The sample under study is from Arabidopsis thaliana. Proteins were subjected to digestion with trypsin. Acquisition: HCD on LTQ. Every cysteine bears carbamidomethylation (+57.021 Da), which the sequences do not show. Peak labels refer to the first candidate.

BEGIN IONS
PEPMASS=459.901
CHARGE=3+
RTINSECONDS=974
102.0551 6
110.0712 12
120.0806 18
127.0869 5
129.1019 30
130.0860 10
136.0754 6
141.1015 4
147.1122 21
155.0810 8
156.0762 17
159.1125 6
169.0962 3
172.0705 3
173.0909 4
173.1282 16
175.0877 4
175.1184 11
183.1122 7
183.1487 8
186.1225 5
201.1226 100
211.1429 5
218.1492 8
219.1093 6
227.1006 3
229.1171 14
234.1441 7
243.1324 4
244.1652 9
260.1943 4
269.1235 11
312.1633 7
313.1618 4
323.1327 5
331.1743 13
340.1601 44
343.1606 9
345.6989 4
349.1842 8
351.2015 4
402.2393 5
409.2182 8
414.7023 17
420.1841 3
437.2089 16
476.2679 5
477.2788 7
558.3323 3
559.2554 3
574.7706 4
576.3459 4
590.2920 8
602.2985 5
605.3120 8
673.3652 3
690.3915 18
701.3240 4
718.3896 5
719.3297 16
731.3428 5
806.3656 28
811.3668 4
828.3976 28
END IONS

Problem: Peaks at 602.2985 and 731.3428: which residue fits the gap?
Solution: The gap amounts to 129.0443; the matching residue is glutamate (E) at residue mass 129.0426.

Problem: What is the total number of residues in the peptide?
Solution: It contains 13 residues.

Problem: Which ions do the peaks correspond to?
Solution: imm E = 102.0551; imm H = 110.0712; imm F = 120.0806; a2 = 127.0869; y1-H2O = 129.1019; y1-NH3 = 130.0860; y1 = 147.1122; b2 = 155.0810; b3 = 269.1235; a4 = 312.1633; b4-NH3 = 323.1327; b4 = 340.1601; y3 = 351.2015; a5 = 409.2182; y7^2 = 414.7023; b5-NH3 = 420.1841; b5 = 437.2089; y5 = 602.2985; y6 = 731.3428; y7-NH3 = 811.3668; y7 = 828.3976

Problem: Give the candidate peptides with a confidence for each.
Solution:
* PGNAPLPENHGFK (99%)

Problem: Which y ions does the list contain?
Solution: y1, y3, y5, y6 and y7.

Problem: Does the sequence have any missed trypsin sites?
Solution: It has none.

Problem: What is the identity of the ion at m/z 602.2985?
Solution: m/z 602.2985 is y5: the last 5 residues (NHGFK), charge 1+.